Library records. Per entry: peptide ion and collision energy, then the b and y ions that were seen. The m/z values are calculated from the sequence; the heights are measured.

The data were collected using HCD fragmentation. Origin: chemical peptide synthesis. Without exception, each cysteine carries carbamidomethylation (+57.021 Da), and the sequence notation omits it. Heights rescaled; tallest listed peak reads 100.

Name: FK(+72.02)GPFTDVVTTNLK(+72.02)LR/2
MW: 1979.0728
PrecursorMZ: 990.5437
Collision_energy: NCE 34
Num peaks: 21
175.119 24 y(1)
288.203 11 y(2)
348.192 40 b(2)
405.213 33 b(3)
488.319 12 y(3)
502.266 3 b(4)
532.277 4 b(9) 2+
601.403 11 y(4)
649.334 2 b(5)
715.446 16 y(5)
788.441 2 y(13) 2+
816.494 25 y(6)
917.541 100 y(7)
964.477 2 b(8)
1016.610 100 y(8)
1115.678 57 y(9)
1230.705 64 y(10)
1331.753 61 y(11)
1478.821 15 y(12)
1575.874 32 y(13)
1632.896 85 y(14)

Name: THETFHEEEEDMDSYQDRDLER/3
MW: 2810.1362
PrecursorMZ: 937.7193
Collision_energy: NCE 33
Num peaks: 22
175.119 52 y(1)
239.114 100 b(2)
344.690 25 y(5) 2+
368.156 55 b(3)
417.246 34 y(3)
469.204 14 b(4)
532.273 15 y(4)
591.281 64 y(9) 2+
616.273 9 b(5)
688.374 10 y(5)
714.315 18 y(11) 2+
753.331 10 b(6)
771.828 11 y(12) 2+
900.871 11 y(14) 2+
965.392 16 y(15) 2+
1029.913 22 y(16) 2+
1098.443 38 y(17) 2+
1171.977 21 y(18) 2+
1181.555 15 y(9)
1222.501 38 y(19) 2+
1287.022 34 y(20) 2+
1427.622 14 y(11)

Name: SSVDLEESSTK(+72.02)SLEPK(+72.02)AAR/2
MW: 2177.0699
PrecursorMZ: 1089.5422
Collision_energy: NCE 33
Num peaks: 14
175.119 24 y(1)
246.156 14 y(2)
317.193 10 y(3)
389.167 15 b(4)
614.362 100 y(5)
743.405 31 y(6)
856.489 20 y(7)
943.521 53 y(8)
1143.637 18 y(9)
1244.684 26 y(10)
1331.717 31 y(11)
1418.749 31 y(12)
1547.791 21 y(13)
1676.834 23 y(14)

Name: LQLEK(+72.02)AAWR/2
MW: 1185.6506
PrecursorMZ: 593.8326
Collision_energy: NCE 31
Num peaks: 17
175.119 82 y(1)
242.150 81 b(2)
352.198 5 y(5) 2+
355.234 8 b(3)
361.198 11 y(2)
416.719 1 y(6) 2+
432.235 12 y(3)
473.261 6 y(7) 2+
484.277 3 b(4)
503.272 29 y(4)
537.291 2 y(8) 2+
703.389 27 y(5)
755.430 1 b(6)
826.467 1 b(7)
832.431 44 y(6)
945.515 100 y(7)
1073.574 5 y(8)

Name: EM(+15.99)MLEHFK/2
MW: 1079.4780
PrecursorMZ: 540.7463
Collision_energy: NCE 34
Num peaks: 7
147.113 100 y(1)
277.085 13 b(2)
294.181 37 y(2)
431.240 35 y(3)
560.283 46 y(4)
673.367 37 y(5)
804.407 80 y(6)

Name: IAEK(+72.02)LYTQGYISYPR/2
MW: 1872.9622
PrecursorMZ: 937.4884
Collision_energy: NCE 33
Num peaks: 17
175.119 10 y(1)
185.128 13 b(2)
272.172 29 y(2)
314.171 5 b(3)
435.235 11 y(3)
514.287 29 b(4)
522.267 22 y(4)
627.371 6 b(5)
635.351 16 y(5)
798.414 8 y(6)
855.436 38 y(7)
983.495 35 y(8)
1084.542 65 y(9)
1247.605 100 y(10)
1360.690 51 y(11)
1560.806 11 y(12)
1689.848 5 y(13)

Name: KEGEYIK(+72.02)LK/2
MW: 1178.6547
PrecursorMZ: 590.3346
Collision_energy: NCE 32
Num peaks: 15
147.113 100 y(1)
258.145 39 b(2)
260.197 25 y(2)
315.166 35 b(3)
368.734 1 y(5) 2+
433.255 3 y(6) 2+
460.313 22 y(3)
517.282 5 b(8) 2+
573.397 9 y(4)
720.356 27 b(6)
736.460 10 y(5)
920.472 8 b(7)
922.524 26 y(7)
1033.556 4 b(8)
1051.567 41 y(8)

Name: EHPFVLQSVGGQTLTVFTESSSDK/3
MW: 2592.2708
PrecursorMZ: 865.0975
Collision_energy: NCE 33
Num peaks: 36
147.113 10 y(1)
262.140 6 y(2)
267.109 53 b(2)
349.172 10 y(3)
364.162 3 b(3)
426.224 4 b(7) 2+
436.204 18 y(4)
469.740 5 b(8) 2+
511.230 9 b(4)
519.274 2 b(9) 2+
523.236 33 y(5)
547.785 4 b(10) 2+
610.298 30 b(5)
640.325 3 b(12) 2+
652.278 21 y(6)
690.849 8 b(13) 2+
723.382 24 b(6)
753.326 43 y(7)
797.915 2 b(15) 2+
851.441 23 b(7)
900.395 100 y(8)
938.473 22 b(8)
999.463 48 y(9)
1037.542 15 b(9)
1079.544 3 b(20) 2+
1094.563 13 b(10)
1100.511 89 y(10)
1115.566 3 y(21) 2+
1151.584 10 b(11)
1213.595 33 y(11)
1279.643 9 b(12)
1314.642 22 y(12)
1380.691 4 b(13)
1442.701 2 y(13)
1499.722 2 y(14)
1556.744 12 y(15)

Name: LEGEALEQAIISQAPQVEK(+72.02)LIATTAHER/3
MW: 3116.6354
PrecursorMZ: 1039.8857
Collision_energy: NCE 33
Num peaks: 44
175.119 16 y(1)
243.134 30 b(2)
300.155 14 b(3)
304.162 11 y(2)
393.199 1 y(7) 2+
429.198 10 b(4)
441.220 15 y(3)
500.235 23 b(5)
512.258 17 y(4)
606.341 2 y(10) 2+
613.305 30 y(5)
613.319 30 b(6)
670.862 2 y(11) 2+
714.353 50 y(6)
742.362 10 b(7)
785.390 100 y(7)
832.952 50 y(14) 2+
868.471 17 y(15) 2+
870.420 7 b(8)
898.474 82 y(8)
932.500 3 y(16) 2+
941.457 33 b(9)
976.016 12 y(17) 2+
1011.558 55 y(9)
1032.558 10 y(18) 2+
1054.542 22 b(10)
1089.100 6 y(19) 2+
1124.618 4 y(20) 2+
1167.626 11 b(11)
1188.648 2 y(21) 2+
1211.674 37 y(10)
1253.169 4 y(22) 2+
1253.176 4 b(23) 2+
1254.658 4 b(12)
1340.717 50 y(11)
1382.716 2 b(13)
1439.785 24 y(12)
1453.753 8 b(14)
1550.806 3 b(15)
1567.844 5 y(13)
1664.897 74 y(14)
1735.934 16 y(15)
1863.992 2 y(16)
1951.024 8 y(17)

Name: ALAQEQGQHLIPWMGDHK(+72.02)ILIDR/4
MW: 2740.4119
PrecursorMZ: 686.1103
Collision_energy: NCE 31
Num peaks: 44
175.119 42 y(1)
185.128 100 b(2)
256.166 14 b(3)
290.146 5 y(2)
361.205 9 y(8) 3+
384.224 4 b(4)
403.230 6 y(3)
482.236 9 b(9) 2+
483.790 10 y(7) 2+
516.314 13 y(4)
518.270 2 y(12) 3+
538.778 3 b(10) 2+
541.304 6 y(8) 2+
569.814 12 y(9) 2+
595.320 1 b(11) 2+
629.398 23 y(5)
635.335 12 y(10) 2+
639.345 1 y(15) 3+
641.325 2 b(6)
698.347 1 b(7)
728.374 17 y(11) 2+
743.725 4 y(18) 3+
776.901 86 y(12) 2+
786.739 16 y(19) 3+
802.406 3 b(14) 2+
829.425 15 y(20) 3+
829.514 16 y(6)
833.443 15 y(13) 2+
853.104 58 y(21) 3+
889.985 9 y(14) 2+
956.960 3 b(17) 2+
958.514 7 y(15) 2+
966.573 14 y(7)
1022.543 6 y(16) 2+
1076.548 1 b(10)
1081.600 2 y(8)
1113.560 1 b(19) 2+
1138.621 12 y(9)
1179.605 5 y(19) 2+
1189.632 1 b(11)
1243.634 1 y(20) 2+
1269.662 8 y(10)
1455.741 3 y(11)
1552.794 6 y(12)

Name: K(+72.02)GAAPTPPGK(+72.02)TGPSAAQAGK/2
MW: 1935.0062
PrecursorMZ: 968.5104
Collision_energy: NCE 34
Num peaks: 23
147.113 6 y(1)
204.134 8 y(2)
258.145 19 b(2)
275.171 10 y(3)
329.182 100 b(3)
400.219 36 b(4)
403.230 4 y(4)
474.267 5 y(5)
497.272 7 b(5)
545.304 6 y(6)
598.320 13 b(6)
621.328 5 y(13) 2+
669.854 81 y(14) 2+
729.389 9 y(8)
768.904 4 y(16) 2+
786.410 17 y(9)
804.423 4 y(17) 2+
887.458 17 y(10)
1144.596 9 y(12)
1241.648 23 y(13)
1338.701 83 y(14)
1439.749 4 y(15)
1536.802 20 y(16)

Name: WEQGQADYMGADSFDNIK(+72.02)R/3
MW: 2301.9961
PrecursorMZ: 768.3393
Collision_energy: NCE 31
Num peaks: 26
175.119 100 y(1)
316.129 45 b(2)
359.198 18 y(5) 2+
375.235 37 y(2)
432.732 16 y(6) 2+
444.188 37 b(3)
476.248 8 y(7) 2+
488.319 16 y(3)
501.209 12 b(4)
597.791 4 y(10) 2+
602.362 97 y(4)
629.268 34 b(5)
663.311 11 y(11) 2+
717.389 91 y(5)
815.332 31 b(7)
864.457 60 y(6)
930.415 3 y(16) 2+
951.489 63 y(7)
978.395 14 b(8)
994.444 7 y(17) 2+
1064.949 3 b(18) 2+
1066.516 79 y(8)
1109.436 4 b(9)
1137.553 21 y(9)
1194.575 55 y(10)
1325.615 4 y(11)

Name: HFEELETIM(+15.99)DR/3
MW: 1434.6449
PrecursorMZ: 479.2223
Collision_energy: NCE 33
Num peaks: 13
175.119 68 y(1)
275.636 9 y(4) 2+
285.135 57 b(2)
290.146 18 y(2)
414.177 19 b(3)
437.181 63 y(3)
543.220 100 b(4)
550.265 27 y(4)
651.313 54 y(5)
656.304 43 b(5)
780.356 12 y(6)
785.346 16 b(6)
893.440 4 y(7)

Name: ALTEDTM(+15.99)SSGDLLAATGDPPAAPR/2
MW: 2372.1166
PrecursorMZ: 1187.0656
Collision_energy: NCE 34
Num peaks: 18
175.119 9 y(1)
185.128 2 b(2)
272.172 9 y(2)
343.209 4 y(3)
414.246 1 y(4)
511.299 4 y(5)
608.352 100 y(6)
631.293 1 b(6)
780.400 1 y(8)
881.448 4 y(9)
952.485 5 y(10)
1023.522 9 y(11)
1136.606 5 y(12)
1249.690 3 y(13)
1364.717 2 y(14)
1421.738 4 y(15)
1508.770 3 y(16)
1595.802 3 y(17)